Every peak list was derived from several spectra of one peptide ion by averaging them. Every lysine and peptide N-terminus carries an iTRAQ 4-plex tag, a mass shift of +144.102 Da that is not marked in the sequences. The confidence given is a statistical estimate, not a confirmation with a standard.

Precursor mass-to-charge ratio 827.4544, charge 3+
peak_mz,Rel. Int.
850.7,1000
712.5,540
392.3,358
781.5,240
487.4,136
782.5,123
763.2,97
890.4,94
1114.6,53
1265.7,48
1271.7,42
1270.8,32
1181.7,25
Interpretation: GQVLAVVGGGDTATEEALYLTK
Posterior probability: 60%
Runners-up: none in contention
Peak annotations: y2 at 392.3, y3-H2O at 487.4, b6 at 712.5, y5 at 781.5, y5 iso1 at 782.5, b17²⁺ at 850.7, b12-NH3 at 1181.7, y10-NH3 at 1265.7

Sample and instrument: Sample origin: Arabidopsis thaliana. The fragments were produced by CID. Expect fragment mass errors of up to 0.5 m/z.